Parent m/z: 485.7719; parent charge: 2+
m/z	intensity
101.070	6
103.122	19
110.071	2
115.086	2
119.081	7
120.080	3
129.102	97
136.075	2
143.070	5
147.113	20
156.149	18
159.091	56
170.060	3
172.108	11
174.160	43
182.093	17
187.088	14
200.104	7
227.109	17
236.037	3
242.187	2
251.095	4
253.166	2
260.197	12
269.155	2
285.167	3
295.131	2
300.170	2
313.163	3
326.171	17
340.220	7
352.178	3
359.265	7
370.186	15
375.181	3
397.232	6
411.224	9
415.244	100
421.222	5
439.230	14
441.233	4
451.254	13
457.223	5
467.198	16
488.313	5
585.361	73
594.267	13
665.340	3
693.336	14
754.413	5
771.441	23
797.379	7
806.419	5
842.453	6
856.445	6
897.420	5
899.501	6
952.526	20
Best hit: QAWPEVLK
Posterior probability: 0.99
Modified residues: none
Calculated monoisotopic mass: 969.5284 Da
Share of listed intensity explained: 49%
Cleavages seen: 6 of 7
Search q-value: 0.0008
Order taken from the database: Q1-A2
Peak assignments:
129.102: y1-H2O
585.361: y5
159.091: immonium W
771.441: y6
147.113: y1
182.093: b2-H2O
326.171: internal PEV
693.336: b6-H2O
594.267: b5-H2O
260.197: y2
172.108: a2
359.265: y3
200.104: b2
101.070: a1
488.313: y4
754.413: y6-NH3
806.419: b7-H2O
242.187: y2-H2O

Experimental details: Proteolysis was carried out with trypsin.